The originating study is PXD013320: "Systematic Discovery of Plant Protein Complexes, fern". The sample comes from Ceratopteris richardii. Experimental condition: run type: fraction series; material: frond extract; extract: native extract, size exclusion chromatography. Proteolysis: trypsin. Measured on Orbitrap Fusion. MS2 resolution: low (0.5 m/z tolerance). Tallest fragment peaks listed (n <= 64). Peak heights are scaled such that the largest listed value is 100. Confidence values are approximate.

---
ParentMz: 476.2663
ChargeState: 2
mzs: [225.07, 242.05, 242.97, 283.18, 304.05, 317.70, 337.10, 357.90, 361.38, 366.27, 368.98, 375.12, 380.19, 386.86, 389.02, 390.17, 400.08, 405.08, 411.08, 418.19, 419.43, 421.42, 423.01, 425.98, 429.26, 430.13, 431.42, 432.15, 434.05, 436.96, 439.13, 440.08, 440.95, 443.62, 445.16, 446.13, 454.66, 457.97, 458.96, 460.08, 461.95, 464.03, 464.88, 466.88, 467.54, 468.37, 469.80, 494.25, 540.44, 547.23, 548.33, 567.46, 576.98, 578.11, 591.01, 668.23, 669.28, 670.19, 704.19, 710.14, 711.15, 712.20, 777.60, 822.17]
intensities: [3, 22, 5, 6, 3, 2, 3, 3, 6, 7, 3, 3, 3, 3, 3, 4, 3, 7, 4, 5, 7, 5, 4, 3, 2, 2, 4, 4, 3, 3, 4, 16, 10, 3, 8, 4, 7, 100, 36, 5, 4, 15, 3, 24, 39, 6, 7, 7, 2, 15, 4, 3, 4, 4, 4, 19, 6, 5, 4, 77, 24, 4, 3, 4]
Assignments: [(710.14, "y(6)"), (467.54, "p-H2O^2"), (711.15, "y(6) 13C"), (242.05, "b(2)"), (547.23, "y(5)"), (405.08, "b(3)"), (548.33, "y(5) 13C"), (225.07, "b(2)-NH3"), (375.12, "y(3)")]
Best hit: IQYATVTR - favoured